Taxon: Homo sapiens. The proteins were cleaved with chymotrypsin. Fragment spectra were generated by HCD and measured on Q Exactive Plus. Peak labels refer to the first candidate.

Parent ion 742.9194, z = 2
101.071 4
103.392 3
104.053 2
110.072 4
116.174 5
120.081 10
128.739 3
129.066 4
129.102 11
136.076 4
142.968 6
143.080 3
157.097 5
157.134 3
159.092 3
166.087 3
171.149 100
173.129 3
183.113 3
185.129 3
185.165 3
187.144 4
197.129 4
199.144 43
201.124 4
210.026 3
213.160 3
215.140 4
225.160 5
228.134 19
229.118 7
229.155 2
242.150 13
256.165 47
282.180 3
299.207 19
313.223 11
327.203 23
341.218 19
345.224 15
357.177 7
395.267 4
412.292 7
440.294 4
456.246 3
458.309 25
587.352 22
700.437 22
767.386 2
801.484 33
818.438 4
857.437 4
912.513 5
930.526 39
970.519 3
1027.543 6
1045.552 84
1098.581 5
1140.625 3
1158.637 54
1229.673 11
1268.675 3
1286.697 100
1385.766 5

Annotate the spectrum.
{"y3": 345.224, "y4": 458.309, "y5": 587.352, "y6": 700.437, "y7": 801.484, "y8": 930.526, "y9": 1045.552, "y10": 1158.637, "y11": 1229.673, "y12": 1286.697, "y13": 1385.766, "b2": 199.144, "b3": 256.165, "b4": 327.203, "b11": 1140.625, "y8-18": 912.513, "y12-18": 1268.675, "b8-18": 767.386, "a2": 171.149, "a4": 299.207, "internal GA-28": 101.071, "internal GA": 129.066, "internal VG-28": 129.102, "internal VG": 157.097, "internal AL-28": 157.134, "internal AL": 185.129, "internal TL-28": 187.144, "internal TL-18": 197.129, "internal LD-28": 201.124, "internal TL": 215.140, "internal VGA": 228.134, "internal LD": 229.118, "internal GAL": 242.150, "internal VGAL": 341.218, "internal GALD": 357.177}

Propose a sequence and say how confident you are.
1) VVGALDETLELRGL 99%